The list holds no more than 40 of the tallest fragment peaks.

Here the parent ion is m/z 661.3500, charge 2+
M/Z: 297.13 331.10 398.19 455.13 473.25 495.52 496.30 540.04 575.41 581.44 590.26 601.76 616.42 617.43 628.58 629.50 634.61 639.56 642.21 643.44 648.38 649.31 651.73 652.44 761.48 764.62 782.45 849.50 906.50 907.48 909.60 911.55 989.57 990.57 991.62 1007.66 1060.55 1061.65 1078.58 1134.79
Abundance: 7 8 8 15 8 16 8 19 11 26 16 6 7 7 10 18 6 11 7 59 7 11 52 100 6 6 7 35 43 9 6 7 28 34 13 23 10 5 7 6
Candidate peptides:
1) AATATGPIVFSMR [high]
Mods: none | Explained intensity: 65% | Residues the ladder does not order: P7-I8, F10-R13
Peak annotations: 297.13 b4-H2O; 398.19 b5-H2O; 455.13 b6-H2O; 473.25 b6; 495.52 y9-H2O 2+; 540.04 y10 2+ or y4; 581.44 y11-H2O 2+; 590.26 y11 2+; 639.56 y5; 652.44 p-H2O 2+; 764.62 b9-H2O; 782.45 b9; 849.50 y7; 906.50 y8; 907.48 y8 iso1; 911.55 b10-H2O; 989.57 y9-H2O; 990.57 y9-NH3; 991.62 y9-NH3 iso1; 1007.66 y9; 1060.55 y10-H2O; 1078.58 y10

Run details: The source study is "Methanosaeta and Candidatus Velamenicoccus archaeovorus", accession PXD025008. Sample details: run type: fraction series; organism: Methanosaeta and Candidatus Velamenicoccus archaeovorus (enrichment culture); material: cells; medium: methanogenic medium with limonene as carbon source; extract: 10 000 S pellet (10kS cells); fraction: gel slice 01. The digestion used trypsin. Mass spectrometer: LTQ Orbitrap Velos. Fragmentation method: CID. Fragments were measured at unit resolution, so match them within 0.5 m/z.